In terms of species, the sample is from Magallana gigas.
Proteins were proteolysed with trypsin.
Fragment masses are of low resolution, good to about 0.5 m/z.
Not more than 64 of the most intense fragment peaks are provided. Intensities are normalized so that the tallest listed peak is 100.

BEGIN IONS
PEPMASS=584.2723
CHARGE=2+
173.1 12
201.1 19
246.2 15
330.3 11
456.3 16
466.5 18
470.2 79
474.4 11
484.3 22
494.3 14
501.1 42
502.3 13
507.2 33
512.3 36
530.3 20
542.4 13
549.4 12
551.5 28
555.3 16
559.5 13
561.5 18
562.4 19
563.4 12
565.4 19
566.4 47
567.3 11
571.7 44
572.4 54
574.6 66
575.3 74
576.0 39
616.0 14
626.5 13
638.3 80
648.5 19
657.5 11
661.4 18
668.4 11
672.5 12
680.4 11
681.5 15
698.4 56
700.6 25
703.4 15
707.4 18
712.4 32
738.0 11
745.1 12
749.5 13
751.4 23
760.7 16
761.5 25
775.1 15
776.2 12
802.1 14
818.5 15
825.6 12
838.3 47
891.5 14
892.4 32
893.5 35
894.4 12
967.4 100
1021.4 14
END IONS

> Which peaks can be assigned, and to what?
* 173.1 = a2
* 201.1 = b2
* 330.3 = b3
* 484.3 = y8++
* 507.2 = y4
* 512.3 = b5-H2O
* 530.3 = b5
* 575.3 = precursor-H2O++
* 638.3 = y5
* 661.4 = b6
* 751.4 = y6
* 838.3 = y7
* 967.4 = y8
* 1021.4 = b9

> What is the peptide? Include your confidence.
SIESIMDMNK
Reliability: 0.99
Next best: none found

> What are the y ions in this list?
y4, y5, y6, y7 and y8.